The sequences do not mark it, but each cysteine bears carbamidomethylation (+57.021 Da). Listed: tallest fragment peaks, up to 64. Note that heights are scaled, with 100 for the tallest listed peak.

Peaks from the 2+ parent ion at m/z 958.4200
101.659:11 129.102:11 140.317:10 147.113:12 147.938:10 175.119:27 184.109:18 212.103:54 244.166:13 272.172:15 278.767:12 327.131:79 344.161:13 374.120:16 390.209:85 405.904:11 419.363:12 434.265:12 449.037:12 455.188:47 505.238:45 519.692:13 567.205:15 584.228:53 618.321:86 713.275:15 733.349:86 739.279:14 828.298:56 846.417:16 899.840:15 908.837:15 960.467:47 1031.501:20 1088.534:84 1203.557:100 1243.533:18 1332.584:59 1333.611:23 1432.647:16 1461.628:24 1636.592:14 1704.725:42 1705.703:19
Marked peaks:
y1	175.119
a2	184.109
b2	212.103
b3	327.131
internal EED	374.120
y3	390.209
b4	455.188
y4	505.238
b5-NH3	567.205
b5	584.228
y5	618.321
b6	713.275
y6	733.349
b7	828.298
y7	846.417
y8	960.467
y9	1031.501
y10	1088.534
y11	1203.557
y12	1332.584
y13	1461.628
y15	1704.725
Match: PNDQEEDGANIDLDSQR
Match probability: 99%
Other candidates: n/a
Mods: none
Theoretical neutral mass: 1914.8191 Da
Share of listed intensity explained: 78%
Protein match: 26S proteasome regulatory subunit 6A (PSMC3, P17980)
Protein positions: 101-117
Taxon: Homo sapiens
Order not shown by the fragments: P1-N2, S15-Q16

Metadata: The sample was sourced from Homo sapiens. Sample details: strain: MCF7; material: cell line. Tandem mass spectra were obtained by HCD.